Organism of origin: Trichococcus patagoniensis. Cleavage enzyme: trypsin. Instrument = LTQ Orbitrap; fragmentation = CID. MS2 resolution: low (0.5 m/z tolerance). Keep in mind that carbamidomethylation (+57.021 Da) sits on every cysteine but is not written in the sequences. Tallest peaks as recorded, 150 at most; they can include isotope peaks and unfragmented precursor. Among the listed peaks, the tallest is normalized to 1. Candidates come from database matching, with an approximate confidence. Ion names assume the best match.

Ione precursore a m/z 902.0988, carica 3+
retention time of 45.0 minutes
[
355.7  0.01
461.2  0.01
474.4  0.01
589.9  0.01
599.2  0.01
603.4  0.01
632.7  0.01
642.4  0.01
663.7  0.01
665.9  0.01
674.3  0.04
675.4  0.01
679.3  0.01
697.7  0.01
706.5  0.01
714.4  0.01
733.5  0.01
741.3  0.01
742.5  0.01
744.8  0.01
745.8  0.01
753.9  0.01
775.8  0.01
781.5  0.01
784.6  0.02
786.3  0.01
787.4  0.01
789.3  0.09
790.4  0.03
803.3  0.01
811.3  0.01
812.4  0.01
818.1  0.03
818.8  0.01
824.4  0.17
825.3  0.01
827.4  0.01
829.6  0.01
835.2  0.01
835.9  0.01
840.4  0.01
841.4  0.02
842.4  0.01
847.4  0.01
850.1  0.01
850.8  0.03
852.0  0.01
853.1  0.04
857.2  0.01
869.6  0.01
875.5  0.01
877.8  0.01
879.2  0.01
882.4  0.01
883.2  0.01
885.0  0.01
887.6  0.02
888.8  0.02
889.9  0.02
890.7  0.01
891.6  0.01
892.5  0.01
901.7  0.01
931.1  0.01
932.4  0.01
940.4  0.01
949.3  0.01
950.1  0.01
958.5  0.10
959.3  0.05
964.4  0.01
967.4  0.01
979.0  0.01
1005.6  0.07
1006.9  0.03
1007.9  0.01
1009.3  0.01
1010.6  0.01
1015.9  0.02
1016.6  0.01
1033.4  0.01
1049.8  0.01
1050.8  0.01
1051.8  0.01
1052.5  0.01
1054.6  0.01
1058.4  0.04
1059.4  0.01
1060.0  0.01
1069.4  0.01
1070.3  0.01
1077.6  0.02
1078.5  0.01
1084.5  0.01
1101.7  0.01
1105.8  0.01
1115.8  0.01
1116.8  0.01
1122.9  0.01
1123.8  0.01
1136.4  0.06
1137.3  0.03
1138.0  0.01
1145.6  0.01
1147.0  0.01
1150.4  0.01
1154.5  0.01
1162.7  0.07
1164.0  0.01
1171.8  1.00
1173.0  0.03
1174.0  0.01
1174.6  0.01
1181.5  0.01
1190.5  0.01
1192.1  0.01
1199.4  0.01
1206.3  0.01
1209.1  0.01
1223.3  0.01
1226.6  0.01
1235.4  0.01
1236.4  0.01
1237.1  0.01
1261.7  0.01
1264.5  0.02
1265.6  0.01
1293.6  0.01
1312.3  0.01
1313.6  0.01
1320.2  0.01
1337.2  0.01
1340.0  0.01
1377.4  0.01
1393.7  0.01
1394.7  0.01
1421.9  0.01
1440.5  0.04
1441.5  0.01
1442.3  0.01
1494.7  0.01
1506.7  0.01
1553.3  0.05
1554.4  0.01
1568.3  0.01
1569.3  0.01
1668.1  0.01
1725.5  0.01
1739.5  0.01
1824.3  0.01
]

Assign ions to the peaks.
y6 at 674.3 | y7 +D at 789.3 | y9 +TD at 1005.6 | y10 +M at 1136.4 | y18++ at 1058.4 | y20++ +PE at 1171.8 | y21+++ +K at 824.4 | y22+++ +S at 853.1 | b12 at 1440.5 | b14++ +KM at 850.8 | b16++ +TD at 958.5 | b17-H2O++ at 1006.9 | y6 isotope at 675.4 | y7 isotope at 790.4 | y10 isotope at 1137.3 | b12 isotope at 1441.5

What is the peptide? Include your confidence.
FSKPETSYEELEKMTDDAESVLR (0.99)